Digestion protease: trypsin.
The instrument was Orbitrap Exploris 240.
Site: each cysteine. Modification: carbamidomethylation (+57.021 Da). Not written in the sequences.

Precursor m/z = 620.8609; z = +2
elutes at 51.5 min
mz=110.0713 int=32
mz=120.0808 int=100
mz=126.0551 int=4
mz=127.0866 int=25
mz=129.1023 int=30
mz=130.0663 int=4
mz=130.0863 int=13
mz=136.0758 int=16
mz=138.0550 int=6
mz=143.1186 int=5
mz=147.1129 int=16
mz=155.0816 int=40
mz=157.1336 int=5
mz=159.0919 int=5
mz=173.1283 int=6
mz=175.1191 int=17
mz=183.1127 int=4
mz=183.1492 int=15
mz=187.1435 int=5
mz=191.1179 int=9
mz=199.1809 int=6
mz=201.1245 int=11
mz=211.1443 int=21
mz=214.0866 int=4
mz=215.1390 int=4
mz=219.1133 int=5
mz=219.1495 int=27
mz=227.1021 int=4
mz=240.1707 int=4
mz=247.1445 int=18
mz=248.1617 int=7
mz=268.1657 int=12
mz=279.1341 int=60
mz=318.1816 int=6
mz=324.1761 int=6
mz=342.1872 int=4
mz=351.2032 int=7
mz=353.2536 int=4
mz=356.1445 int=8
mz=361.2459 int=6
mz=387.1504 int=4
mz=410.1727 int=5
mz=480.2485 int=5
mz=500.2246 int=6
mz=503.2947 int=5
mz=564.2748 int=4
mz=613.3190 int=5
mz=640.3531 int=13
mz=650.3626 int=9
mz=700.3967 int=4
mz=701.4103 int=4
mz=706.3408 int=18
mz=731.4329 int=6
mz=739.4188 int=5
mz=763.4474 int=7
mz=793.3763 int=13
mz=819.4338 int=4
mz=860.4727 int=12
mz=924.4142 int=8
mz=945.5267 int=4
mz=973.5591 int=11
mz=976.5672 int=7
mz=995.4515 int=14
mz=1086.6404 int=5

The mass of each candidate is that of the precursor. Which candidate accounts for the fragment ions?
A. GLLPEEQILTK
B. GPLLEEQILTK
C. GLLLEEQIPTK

GPLLEEQILTK, listed as B.

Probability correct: 99%
Interpreted peaks: 147.1129 is y1 | 248.1617 is y2 | 361.2459 is y3 | 731.4329 is y6 | 860.4727 is y7 | 973.5591 is y8 | 1086.6404 is y9 | 155.0816 is b2 | 268.1657 is b3 | 129.1023 is y1-H2O | 130.0863 is y1-NH3 | 127.0866 is a2 | 240.1707 is a3 | 387.1504 is internal EEQ
Further peaks fit a co-eluting peptide: VFAMSPEEFGK [z=2] - 247.1445 is b2 | 318.1816 is b3 | 351.2032 is y3 | 480.2485 is y4 | 706.3408 is y6 | 793.3763 is y7 | 924.4142 is y8 | 995.4515 is y9